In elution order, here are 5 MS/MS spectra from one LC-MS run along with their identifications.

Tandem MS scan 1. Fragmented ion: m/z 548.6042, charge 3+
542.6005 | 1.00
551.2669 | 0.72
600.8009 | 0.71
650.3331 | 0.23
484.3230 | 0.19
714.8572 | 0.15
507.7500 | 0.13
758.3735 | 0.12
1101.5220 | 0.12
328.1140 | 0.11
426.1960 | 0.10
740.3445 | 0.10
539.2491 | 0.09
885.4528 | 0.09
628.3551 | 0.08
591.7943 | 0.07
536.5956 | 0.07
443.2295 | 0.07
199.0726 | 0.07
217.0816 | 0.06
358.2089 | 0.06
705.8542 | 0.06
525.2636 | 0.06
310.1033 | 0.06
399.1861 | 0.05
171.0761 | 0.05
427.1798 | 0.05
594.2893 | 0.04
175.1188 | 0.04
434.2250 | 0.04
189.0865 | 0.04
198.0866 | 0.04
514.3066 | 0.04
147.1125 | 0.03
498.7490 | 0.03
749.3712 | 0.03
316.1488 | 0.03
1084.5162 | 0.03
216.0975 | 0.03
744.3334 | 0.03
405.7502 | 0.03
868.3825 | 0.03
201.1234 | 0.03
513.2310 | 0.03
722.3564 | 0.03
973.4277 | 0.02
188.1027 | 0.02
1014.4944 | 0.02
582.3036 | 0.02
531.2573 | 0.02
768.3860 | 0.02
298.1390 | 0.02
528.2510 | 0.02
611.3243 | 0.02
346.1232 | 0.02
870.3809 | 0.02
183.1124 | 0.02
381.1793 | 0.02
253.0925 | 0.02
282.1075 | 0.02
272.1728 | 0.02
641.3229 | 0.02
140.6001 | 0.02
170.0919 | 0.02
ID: QSEVVSEEQNRPNK
ID confidence: near certain
PTMs: none; Elemental formula: C66H110N22O27; Bond coverage: 11 of 13; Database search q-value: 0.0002
Interpreted peaks:
542.6005 | 1.00 "precursor-H2O+++"
551.2669 | 0.72 "y9++"
600.8009 | 0.71 "y10++"
650.3331 | 0.23 "y11++"
484.3230 | 0.19 "none"
714.8572 | 0.15 "y12++"
507.7500 | 0.13 "y8++"
758.3735 | 0.12 "y13++"
1101.5220 | 0.12 "y9"
328.1140 | 0.11 "b3-NH3"
426.1960 | 0.10 "b4-H2O"
740.3445 | 0.10 "b13-H2O++"
539.2491 | 0.09 "none"
885.4528 | 0.09 "y7"
628.3551 | 0.08 "y5"
591.7943 | 0.07 "y10-H2O++"
536.5956 | 0.07 "none"
443.2295 | 0.07 "y7++"
199.0726 | 0.07 "b2-NH3"
217.0816 | 0.06 "internal SE"
358.2089 | 0.06 "y3"
705.8542 | 0.06 "y12-H2O++"
525.2636 | 0.06 "b5-H2O"
310.1033 | 0.06 "none"
399.1861 | 0.05 "none"
171.0761 | 0.05 "none"
427.1798 | 0.05 "b4-NH3"
594.2893 | 0.04 "none"
175.1188 | 0.04 "none"
434.2250 | 0.04 "y7-H2O++"
189.0865 | 0.04 "internal SE-CO"
198.0866 | 0.04 "b2-H2O"
514.3066 | 0.04 "y4"
147.1125 | 0.03 "y1"
498.7490 | 0.03 "y8-H2O++"
749.3712 | 0.03 "y13-H2O++"
316.1488 | 0.03 "internal SEV"
1084.5162 | 0.03 "none"
216.0975 | 0.03 "b2"
744.3334 | 0.03 "none"
405.7502 | 0.03 "none"
868.3825 | 0.03 "none"
201.1234 | 0.03 "none"
513.2310 | 0.03 "none"
722.3564 | 0.03 "none"
973.4277 | 0.02 "none"
188.1027 | 0.02 "a2"
1014.4944 | 0.02 "y8"
582.3036 | 0.02 "none"
531.2573 | 0.02 "none"
768.3860 | 0.02 "none"
298.1390 | 0.02 "internal SEV-H2O"
528.2510 | 0.02 "internal EQNR"
611.3243 | 0.02 "y5-NH3"
346.1232 | 0.02 "internal SEE"
870.3809 | 0.02 "b8-H2O"
183.1124 | 0.02 "none"
381.1793 | 0.02 "none"
253.0925 | 0.02 "none"
282.1075 | 0.02 "none"
272.1728 | 0.02 "none"
641.3229 | 0.02 "y11-H2O++"
140.6001 | 0.02 "none"
170.0919 | 0.02 "none"

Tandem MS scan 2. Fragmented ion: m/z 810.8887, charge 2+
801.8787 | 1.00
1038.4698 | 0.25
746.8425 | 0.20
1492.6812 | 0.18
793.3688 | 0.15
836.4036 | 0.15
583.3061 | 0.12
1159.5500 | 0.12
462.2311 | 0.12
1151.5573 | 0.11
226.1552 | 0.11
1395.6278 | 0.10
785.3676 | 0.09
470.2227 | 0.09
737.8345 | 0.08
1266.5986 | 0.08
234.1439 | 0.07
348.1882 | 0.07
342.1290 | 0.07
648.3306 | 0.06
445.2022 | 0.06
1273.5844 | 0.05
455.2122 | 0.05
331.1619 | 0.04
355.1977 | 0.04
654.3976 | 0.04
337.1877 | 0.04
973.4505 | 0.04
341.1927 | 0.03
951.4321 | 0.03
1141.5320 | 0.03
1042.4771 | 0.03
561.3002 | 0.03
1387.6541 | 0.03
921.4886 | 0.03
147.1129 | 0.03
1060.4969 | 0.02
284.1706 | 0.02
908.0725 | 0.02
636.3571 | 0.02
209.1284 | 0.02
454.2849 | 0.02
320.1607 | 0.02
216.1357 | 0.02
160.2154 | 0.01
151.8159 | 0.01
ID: KPEDISDSTSVNNSK
ID confidence: near certain
PTMs: none; Elemental formula: C65H109N19O29; Bond coverage: 13 of 14; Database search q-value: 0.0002
Interpreted peaks:
801.8787 | 1.00 "precursor-H2O++"
1038.4698 | 0.25 "y10"
746.8425 | 0.20 "y14++"
1492.6812 | 0.18 "y14"
793.3688 | 0.15 "none"
836.4036 | 0.15 "y8"
583.3061 | 0.12 "b5"
1159.5500 | 0.12 "b11"
462.2311 | 0.12 "y4"
1151.5573 | 0.11 "y11"
226.1552 | 0.11 "b2"
1395.6278 | 0.10 "y13"
785.3676 | 0.09 "b7"
470.2227 | 0.09 "b4"
737.8345 | 0.08 "b14++"
1266.5986 | 0.08 "y12"
234.1439 | 0.07 "y2"
348.1882 | 0.07 "y3"
342.1290 | 0.07 "internal PED"
648.3306 | 0.06 "y6"
445.2022 | 0.06 "y4-NH3"
1273.5844 | 0.05 "b12"
455.2122 | 0.05 "internal PEDI"
331.1619 | 0.04 "y3-NH3"
355.1977 | 0.04 "b3"
654.3976 | 0.04 "none"
337.1877 | 0.04 "b3-H2O"
973.4505 | 0.04 "b9"
341.1927 | 0.03 "none"
951.4321 | 0.03 "y9"
1141.5320 | 0.03 "b11-H2O"
1042.4771 | 0.03 "b10-H2O"
561.3002 | 0.03 "y5"
1387.6541 | 0.03 "b13"
921.4886 | 0.03 "none"
147.1129 | 0.03 "y1"
1060.4969 | 0.02 "b10"
284.1706 | 0.02 "none"
908.0725 | 0.02 "none"
636.3571 | 0.02 "none"
209.1284 | 0.02 "b2-NH3"
454.2849 | 0.02 "none"
320.1607 | 0.02 "none"
216.1357 | 0.02 "y2-H2O"
160.2154 | 0.01 "none"
151.8159 | 0.01 "none"

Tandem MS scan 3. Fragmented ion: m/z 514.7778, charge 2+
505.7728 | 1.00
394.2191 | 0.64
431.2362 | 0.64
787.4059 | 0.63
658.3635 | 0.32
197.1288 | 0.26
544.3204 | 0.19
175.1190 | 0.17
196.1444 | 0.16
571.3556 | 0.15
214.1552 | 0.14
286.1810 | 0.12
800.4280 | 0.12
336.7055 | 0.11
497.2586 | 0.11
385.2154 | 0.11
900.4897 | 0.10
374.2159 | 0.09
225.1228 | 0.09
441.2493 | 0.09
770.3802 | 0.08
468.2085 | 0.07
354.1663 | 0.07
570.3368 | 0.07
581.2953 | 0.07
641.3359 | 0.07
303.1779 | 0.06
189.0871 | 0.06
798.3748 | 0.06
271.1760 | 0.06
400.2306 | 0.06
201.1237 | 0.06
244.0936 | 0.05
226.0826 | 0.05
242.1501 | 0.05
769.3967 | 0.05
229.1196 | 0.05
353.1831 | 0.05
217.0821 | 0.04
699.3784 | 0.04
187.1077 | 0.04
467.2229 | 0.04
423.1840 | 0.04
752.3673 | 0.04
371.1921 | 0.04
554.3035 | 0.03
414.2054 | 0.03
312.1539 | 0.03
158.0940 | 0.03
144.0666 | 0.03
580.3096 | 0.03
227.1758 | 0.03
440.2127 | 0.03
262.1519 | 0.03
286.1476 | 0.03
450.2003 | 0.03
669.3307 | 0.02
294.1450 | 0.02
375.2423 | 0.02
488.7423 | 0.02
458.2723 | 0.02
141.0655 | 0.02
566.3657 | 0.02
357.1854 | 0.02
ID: QLENLGAQR
ID confidence: near certain
PTMs: none; Elemental formula: C42H73N15O15; Bond coverage: 8 of 8; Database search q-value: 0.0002; Protein: Vacuolar-sorting protein BRO1 (BRO1, F4HXZ1); Protein positions: 571-579; Taxon: Arabidopsis thaliana
Interpreted peaks:
505.7728 | 1.00 "precursor-H2O++"
394.2191 | 0.64 "none"
431.2362 | 0.64 "y4"
787.4059 | 0.63 "y7"
658.3635 | 0.32 "y6"
197.1288 | 0.26 "none"
544.3204 | 0.19 "y5"
175.1190 | 0.17 "y1"
196.1444 | 0.16 "none"
571.3556 | 0.15 "none"
214.1552 | 0.14 "a2"
286.1810 | 0.12 "none"
800.4280 | 0.12 "none"
336.7055 | 0.11 "none"
497.2586 | 0.11 "none"
385.2154 | 0.11 "none"
900.4897 | 0.10 "y8"
374.2159 | 0.09 "y3"
225.1228 | 0.09 "b2-NH3"
441.2493 | 0.09 "none"
770.3802 | 0.08 "y7-NH3"
468.2085 | 0.07 "b4-NH3"
354.1663 | 0.07 "b3-NH3"
570.3368 | 0.07 "none"
581.2953 | 0.07 "b5-NH3"
641.3359 | 0.07 "y6-NH3"
303.1779 | 0.06 "y2"
189.0871 | 0.06 "none"
798.3748 | 0.06 "none"
271.1760 | 0.06 "none"
400.2306 | 0.06 "none"
201.1237 | 0.06 "none"
244.0936 | 0.05 "internal EN"
226.0826 | 0.05 "internal EN-H2O"
242.1501 | 0.05 "b2"
769.3967 | 0.05 "y7-H2O"
229.1196 | 0.05 "none"
353.1831 | 0.05 "b3-H2O"
217.0821 | 0.04 "none"
699.3784 | 0.04 "none"
187.1077 | 0.04 "none"
467.2229 | 0.04 "b4-H2O"
423.1840 | 0.04 "none"
752.3673 | 0.04 "none"
371.1921 | 0.04 "b3"
554.3035 | 0.03 "none"
414.2054 | 0.03 "y4-NH3"
312.1539 | 0.03 "none"
158.0940 | 0.03 "y1-NH3"
144.0666 | 0.03 "none"
580.3096 | 0.03 "b5-H2O"
227.1758 | 0.03 "none"
440.2127 | 0.03 "none"
262.1519 | 0.03 "none"
286.1476 | 0.03 "y2-NH3"
450.2003 | 0.03 "none"
669.3307 | 0.02 "none"
294.1450 | 0.02 "none"
375.2423 | 0.02 "none"
488.7423 | 0.02 "none"
458.2723 | 0.02 "none"
141.0655 | 0.02 "none"
566.3657 | 0.02 "none"
357.1854 | 0.02 "y3-NH3"

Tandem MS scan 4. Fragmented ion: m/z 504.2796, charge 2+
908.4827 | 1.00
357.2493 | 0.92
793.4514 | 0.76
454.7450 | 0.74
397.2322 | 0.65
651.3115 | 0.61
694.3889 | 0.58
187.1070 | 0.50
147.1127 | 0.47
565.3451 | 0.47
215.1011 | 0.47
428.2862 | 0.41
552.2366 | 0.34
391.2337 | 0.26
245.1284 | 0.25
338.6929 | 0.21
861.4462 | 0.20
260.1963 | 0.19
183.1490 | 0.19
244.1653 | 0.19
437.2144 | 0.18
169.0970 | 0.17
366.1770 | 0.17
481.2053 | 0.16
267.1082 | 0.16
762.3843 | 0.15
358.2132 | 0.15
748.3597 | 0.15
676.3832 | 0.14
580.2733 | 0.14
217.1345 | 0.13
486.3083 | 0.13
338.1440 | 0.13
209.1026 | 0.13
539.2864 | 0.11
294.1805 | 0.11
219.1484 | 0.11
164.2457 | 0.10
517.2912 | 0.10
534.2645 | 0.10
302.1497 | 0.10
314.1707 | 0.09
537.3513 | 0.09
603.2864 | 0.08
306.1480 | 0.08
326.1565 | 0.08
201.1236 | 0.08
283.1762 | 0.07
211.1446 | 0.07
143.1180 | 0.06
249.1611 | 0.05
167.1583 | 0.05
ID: VDVEHAPIK
ID confidence: near certain
PTMs: none; Elemental formula: C45H74N12O14; Bond coverage: 8 of 8; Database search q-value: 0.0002
Interpreted peaks:
908.4827 | 1.00 "y8"
357.2493 | 0.92 "y3"
793.4514 | 0.76 "y7"
454.7450 | 0.74 "y8++"
397.2322 | 0.65 "y7++"
651.3115 | 0.61 "b6"
694.3889 | 0.58 "y6"
187.1070 | 0.50 "a2"
147.1127 | 0.47 "y1"
565.3451 | 0.47 "y5"
215.1011 | 0.47 "b2"
428.2862 | 0.41 "y4"
552.2366 | 0.34 "none"
391.2337 | 0.26 "none"
245.1284 | 0.25 "none"
338.6929 | 0.21 "y6-H2O++"
861.4462 | 0.20 "b8"
260.1963 | 0.19 "y2"
183.1490 | 0.19 "internal PI-CO"
244.1653 | 0.19 "none"
437.2144 | 0.18 "internal VEHA"
169.0970 | 0.17 "internal AP"
366.1770 | 0.17 "internal VEH"
481.2053 | 0.16 "internal DVEH"
267.1082 | 0.16 "internal EH"
762.3843 | 0.15 "none"
358.2132 | 0.15 "none"
748.3597 | 0.15 "b7"
676.3832 | 0.14 "y6-H2O"
580.2733 | 0.14 "b5"
217.1345 | 0.13 "none"
486.3083 | 0.13 "none"
338.1440 | 0.13 "internal EHA"
209.1026 | 0.13 "internal HA"
539.2864 | 0.11 "none"
294.1805 | 0.11 "none"
219.1484 | 0.11 "none"
164.2457 | 0.10 "none"
517.2912 | 0.10 "none"
534.2645 | 0.10 "none"
302.1497 | 0.10 "none"
314.1707 | 0.09 "b3"
537.3513 | 0.09 "none"
603.2864 | 0.08 "none"
306.1480 | 0.08 "none"
326.1565 | 0.08 "b6++"
201.1236 | 0.08 "none"
283.1762 | 0.07 "y5++"
211.1446 | 0.07 "internal PI"
143.1180 | 0.06 "none"
249.1611 | 0.05 "none"
167.1583 | 0.05 "none"

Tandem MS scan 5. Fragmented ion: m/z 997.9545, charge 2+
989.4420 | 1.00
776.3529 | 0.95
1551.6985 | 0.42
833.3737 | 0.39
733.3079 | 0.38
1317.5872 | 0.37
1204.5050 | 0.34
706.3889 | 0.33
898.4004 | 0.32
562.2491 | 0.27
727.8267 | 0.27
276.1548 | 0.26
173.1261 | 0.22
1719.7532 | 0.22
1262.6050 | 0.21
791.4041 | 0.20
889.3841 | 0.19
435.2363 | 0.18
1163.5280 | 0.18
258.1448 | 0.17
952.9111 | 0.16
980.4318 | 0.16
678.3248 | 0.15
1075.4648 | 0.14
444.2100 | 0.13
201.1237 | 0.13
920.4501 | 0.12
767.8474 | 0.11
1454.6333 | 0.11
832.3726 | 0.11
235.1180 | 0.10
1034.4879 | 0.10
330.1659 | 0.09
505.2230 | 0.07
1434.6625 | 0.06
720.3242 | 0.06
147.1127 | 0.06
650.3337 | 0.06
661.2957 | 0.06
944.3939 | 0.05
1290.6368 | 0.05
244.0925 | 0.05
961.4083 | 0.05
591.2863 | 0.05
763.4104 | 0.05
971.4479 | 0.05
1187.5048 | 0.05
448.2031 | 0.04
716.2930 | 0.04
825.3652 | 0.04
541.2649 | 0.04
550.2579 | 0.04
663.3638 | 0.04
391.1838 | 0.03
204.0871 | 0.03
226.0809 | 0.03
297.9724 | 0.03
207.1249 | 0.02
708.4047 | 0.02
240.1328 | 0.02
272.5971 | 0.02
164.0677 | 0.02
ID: TVENPHLENEVGNGGGDEK
ID confidence: near certain
PTMs: none; Elemental formula: C81H127N25O34; Bond coverage: 16 of 18; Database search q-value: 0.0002
Interpreted peaks:
989.4420 | 1.00 "precursor-NH3++"
776.3529 | 0.95 "y15++"
1551.6985 | 0.42 "y15"
833.3737 | 0.39 "y16++"
733.3079 | 0.38 "y8"
1317.5872 | 0.37 "y13"
1204.5050 | 0.34 "y12"
706.3889 | 0.33 "none"
898.4004 | 0.32 "none"
562.2491 | 0.27 "y6"
727.8267 | 0.27 "y14++"
276.1548 | 0.26 "y2"
173.1261 | 0.22 "a2"
1719.7532 | 0.22 "b17"
1262.6050 | 0.21 "b11"
791.4041 | 0.20 "b7"
889.3841 | 0.19 "y17-NH3++"
435.2363 | 0.18 "none"
1163.5280 | 0.18 "b10"
258.1448 | 0.17 "y2-H2O"
952.9111 | 0.16 "none"
980.4318 | 0.16 "none"
678.3248 | 0.15 "b6"
1075.4648 | 0.14 "y11"
444.2100 | 0.13 "b4"
201.1237 | 0.13 "b2"
920.4501 | 0.12 "b8"
767.8474 | 0.11 "y15-NH3++"
1454.6333 | 0.11 "y14"
832.3726 | 0.11 "y9"
235.1180 | 0.10 "internal PH"
1034.4879 | 0.10 "b9"
330.1659 | 0.09 "b3"
505.2230 | 0.07 "y5"
1434.6625 | 0.06 "none"
720.3242 | 0.06 "none"
147.1127 | 0.06 "y1"
650.3337 | 0.06 "none"
661.2957 | 0.06 "b6-NH3"
944.3939 | 0.05 "y10-NH3"
1290.6368 | 0.05 "none"
244.0925 | 0.05 "internal EN"
961.4083 | 0.05 "y10"
591.2863 | 0.05 "internal PHLEN"
763.4104 | 0.05 "a7"
971.4479 | 0.05 "none"
1187.5048 | 0.05 "none"
448.2031 | 0.04 "y4"
716.2930 | 0.04 "y8-NH3"
825.3652 | 0.04 "none"
541.2649 | 0.04 "b5"
550.2579 | 0.04 "none"
663.3638 | 0.04 "none"
391.1838 | 0.03 "y3"
204.0871 | 0.03 "none"
226.0809 | 0.03 "internal EN-H2O"
297.9724 | 0.03 "none"
207.1249 | 0.02 "internal PH-CO"
708.4047 | 0.02 "none"
240.1328 | 0.02 "none"
272.5971 | 0.02 "none"
164.0677 | 0.02 "none"

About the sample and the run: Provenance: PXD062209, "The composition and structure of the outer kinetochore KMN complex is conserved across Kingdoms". organism=Arabidopsis thaliana. Affinity purification coupled to mass spectrometry in Arabidopsis cell suspension cultures was used to define the composition of the outer kinetochore KMN complex in plants. DSN1, CSM1 (N- and C-terminal GSrhino fusions) and KNL1 (N-terminal fusion) served as baits, each purified in triplicate. Interactors were filtered against a large control AP-MS dataset of non-related baits. Conditions of this sample: material: cell suspension culture; extract: GSrhino affinity purification, on-bead digest. Cleaved with trypsin. Acquisition instrument: Q Exactive.